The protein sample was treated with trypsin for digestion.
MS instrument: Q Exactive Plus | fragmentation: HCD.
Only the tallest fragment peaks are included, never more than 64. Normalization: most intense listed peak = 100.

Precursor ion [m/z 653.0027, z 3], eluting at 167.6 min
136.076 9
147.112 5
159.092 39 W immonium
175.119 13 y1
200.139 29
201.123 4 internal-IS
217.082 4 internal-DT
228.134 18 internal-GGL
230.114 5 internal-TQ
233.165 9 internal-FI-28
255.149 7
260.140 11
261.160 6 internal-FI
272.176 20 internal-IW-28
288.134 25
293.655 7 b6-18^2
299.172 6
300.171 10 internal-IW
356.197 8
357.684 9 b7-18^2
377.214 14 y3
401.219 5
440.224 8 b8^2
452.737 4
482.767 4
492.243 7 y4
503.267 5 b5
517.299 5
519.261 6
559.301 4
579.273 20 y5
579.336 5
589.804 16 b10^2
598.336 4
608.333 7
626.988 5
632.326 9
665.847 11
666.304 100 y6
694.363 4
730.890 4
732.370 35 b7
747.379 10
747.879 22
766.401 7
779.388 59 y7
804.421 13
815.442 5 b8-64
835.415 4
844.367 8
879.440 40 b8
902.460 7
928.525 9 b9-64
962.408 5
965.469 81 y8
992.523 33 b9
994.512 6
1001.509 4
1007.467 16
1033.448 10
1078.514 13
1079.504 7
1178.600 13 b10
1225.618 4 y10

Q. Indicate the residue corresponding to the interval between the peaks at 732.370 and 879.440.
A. Observed difference: 147.070. Matching residue: phenylalanine (F). Residue mass: 147.068.

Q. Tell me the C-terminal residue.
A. R, arginine.

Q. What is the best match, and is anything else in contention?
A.
1. KM[Oxidation]GGLTQFIWISSDTTR	firm, 99%

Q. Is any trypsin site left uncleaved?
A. 1 skipped, after K1.

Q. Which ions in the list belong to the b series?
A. b5, b7, b8, b9 and b10.

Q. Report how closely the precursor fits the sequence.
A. The mass error is +4.5 ppm, as the calculated m/z is 652.9998.

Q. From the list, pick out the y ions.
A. y1, y3, y4, y5, y6, y7, y8 and y10.